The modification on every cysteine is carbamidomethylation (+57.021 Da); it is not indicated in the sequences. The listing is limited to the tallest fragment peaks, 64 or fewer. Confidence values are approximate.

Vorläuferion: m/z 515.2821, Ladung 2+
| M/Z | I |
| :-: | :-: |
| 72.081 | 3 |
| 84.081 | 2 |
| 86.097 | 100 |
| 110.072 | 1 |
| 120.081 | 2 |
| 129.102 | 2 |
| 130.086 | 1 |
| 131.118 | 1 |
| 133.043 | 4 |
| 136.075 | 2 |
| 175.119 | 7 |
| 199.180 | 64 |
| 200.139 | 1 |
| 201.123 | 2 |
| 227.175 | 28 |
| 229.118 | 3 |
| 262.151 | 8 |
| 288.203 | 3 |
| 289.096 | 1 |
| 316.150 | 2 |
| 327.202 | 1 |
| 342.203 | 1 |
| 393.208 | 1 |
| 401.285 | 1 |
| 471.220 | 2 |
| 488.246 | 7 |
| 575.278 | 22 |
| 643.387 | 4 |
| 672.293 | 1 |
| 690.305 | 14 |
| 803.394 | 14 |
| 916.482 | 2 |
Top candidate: LLLDSPESR
How sure: 99%
Next best: nothing close
Modified residues: none; Formula: C44H76N12O16; Calculated mass: 1028.5502 Da; Precursor error: -0.6 ppm; Bonds covered: 7 of 8; From protein: Vitellogenin domain-containing protein (mttp, A0A8C4DHA7); Position in protein: 477-485; Species: Dicentrarchus labrax; Observed mass: 1028.550 Da
Marked peaks: [(86.10, "Imm-L/I"), (175.12, "y1"), (199.18, "a2"), (201.12, "int(LD-CO)"), (227.18, "b2"), (229.12, "int(LD)"), (262.15, "y2"), (316.15, "int(LDS)"), (342.20, "int(LLD)"), (471.22, "y4-NH3"), (488.25, "y4"), (575.28, "y5"), (672.29, "y6-H2O"), (690.31, "y6"), (803.39, "y7"), (916.48, "y8")]

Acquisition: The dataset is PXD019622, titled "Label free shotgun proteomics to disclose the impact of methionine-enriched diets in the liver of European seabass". The sample was taken from Dicentrarchus labrax. The sample: material: liver; time: 85 days of feeding. Digest: trypsin. Instrument for these spectra: Q Exactive.